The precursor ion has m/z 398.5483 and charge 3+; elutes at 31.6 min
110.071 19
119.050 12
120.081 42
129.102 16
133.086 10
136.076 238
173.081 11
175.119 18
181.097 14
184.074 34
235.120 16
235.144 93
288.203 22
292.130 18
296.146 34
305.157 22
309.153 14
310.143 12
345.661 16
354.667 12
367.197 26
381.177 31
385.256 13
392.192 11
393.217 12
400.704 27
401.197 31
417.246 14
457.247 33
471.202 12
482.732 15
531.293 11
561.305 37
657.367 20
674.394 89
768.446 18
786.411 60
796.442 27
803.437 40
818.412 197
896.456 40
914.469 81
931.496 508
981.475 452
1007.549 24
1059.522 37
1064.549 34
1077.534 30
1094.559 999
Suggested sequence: VYQETRERL 0.99
Mods: none | Elemental formula: C51H84N16O17 | Matched intensity: 63% | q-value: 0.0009
Labelled peaks:
288.203,y(2)
417.246,y(3)
674.394,y(5)
803.437,y(6)
931.496,y(7)
1094.559,y(8)
657.367,y(5)-NH3
786.411,y(6)-NH3
393.217,y(6)-H2O^2
914.469,y(7)-NH3
457.247,y(7)-H2O^2
1077.534,y(8)-NH3
235.144,a(2)
292.130,int. YQ
136.076,immonium Y

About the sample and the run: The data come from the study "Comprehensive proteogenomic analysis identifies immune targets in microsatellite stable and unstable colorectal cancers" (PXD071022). Sampled organism(s): Homo sapiens. Recorded for this sample: material: primary tumor tissue (large intestine); clinical group: colorectal adenocarcinoma; extract: HLA class I peptides (W6/32 immunoprecipitation). Sample preparation did not include digestion with a protease. MS/MS acquired on Orbitrap Ascend.